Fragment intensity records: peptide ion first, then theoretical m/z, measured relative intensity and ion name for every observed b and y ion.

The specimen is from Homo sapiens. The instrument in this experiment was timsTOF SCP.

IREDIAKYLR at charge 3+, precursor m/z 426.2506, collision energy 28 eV
270.192 36 b2
288.203 124 y2
325.703 262 y5²⁺
399.235 291 b3
451.266 678 y3
514.262 999 b4
579.361 649 y4
582.330 124 y9²⁺
627.346 75 b5
650.398 288 y5
698.383 495 b6
826.478 121 b7

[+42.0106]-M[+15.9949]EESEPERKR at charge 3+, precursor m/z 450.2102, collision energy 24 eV
230.161 825 y3²⁺
303.214 268 y2
343.209 579 y5²⁺
407.730 854 y6²⁺
451.246 688 y7²⁺
515.767 608 y8²⁺
580.289 999 y9²⁺
588.358 333 y4
685.410 203 y5
814.453 80 y6

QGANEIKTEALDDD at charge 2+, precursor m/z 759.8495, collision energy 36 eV
249.072 779 y2
364.099 999 y3
477.183 626 y4
500.210 637 b5
548.220 373 y5
613.294 560 b6
677.262 637 y6
778.310 121 y7
842.437 527 b8
906.405 516 y8
971.479 296 b9
1019.489 670 y9
1042.516 593 b10
1155.600 121 b11
1262.575 110 y11

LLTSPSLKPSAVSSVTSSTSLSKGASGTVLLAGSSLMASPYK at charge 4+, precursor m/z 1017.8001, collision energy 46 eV
310.176 367 y2
328.223 485 b3
407.229 705 y3
494.261 749 y4
565.298 735 y5
612.818 999 y12²⁺
641.374 881 b13²⁺
696.339 147 y6
712.424 529 b7
809.423 470 y7
841.445 323 y17²⁺
896.455 838 y8
983.487 367 y9
1040.508 411 y10
1111.545 132 y11
1224.629 588 y12

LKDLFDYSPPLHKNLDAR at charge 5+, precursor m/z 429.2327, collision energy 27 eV
242.186 730 b2
246.156 749 y2
357.213 403 b3
427.236 999 y7²⁺
474.267 355 y4
532.304 567 y9²⁺
588.310 307 y5
624.346 259 y11²⁺
716.405 615 y6
732.393 413 b6
966.548 192 y8

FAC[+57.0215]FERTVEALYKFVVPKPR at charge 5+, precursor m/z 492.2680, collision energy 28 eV
272.172 253 y2
400.267 103 y3
421.766 999 y7²⁺
485.813 643 y8²⁺
497.319 574 y4
596.388 310 y5
695.456 781 y6
842.525 126 y7

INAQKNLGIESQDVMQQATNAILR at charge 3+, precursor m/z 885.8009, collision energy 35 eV
288.203 620 y2
299.171 344 b3
401.287 542 y3
443.759 551 y8²⁺
472.324 207 y4
476.782 577 b9²⁺
507.788 637 y9²⁺
541.304 680 b10²⁺
555.325 706 b5
573.308 301 y10²⁺
584.820 672 b11²⁺
586.367 577 y5
669.368 629 b6
687.415 327 y6
706.362 999 b13²⁺
744.385 448 y13²⁺
755.897 413 b14²⁺
758.452 370 y7
782.452 646 b7
821.417 853 b15²⁺
839.473 207 b8
885.446 456 b16²⁺
886.510 474 y8
949.475 456 b17²⁺
952.557 551 b9
1014.569 353 y9
1051.039 181 y19²⁺
1092.539 766 b20²⁺
1145.609 388 y10
1296.691 172 b12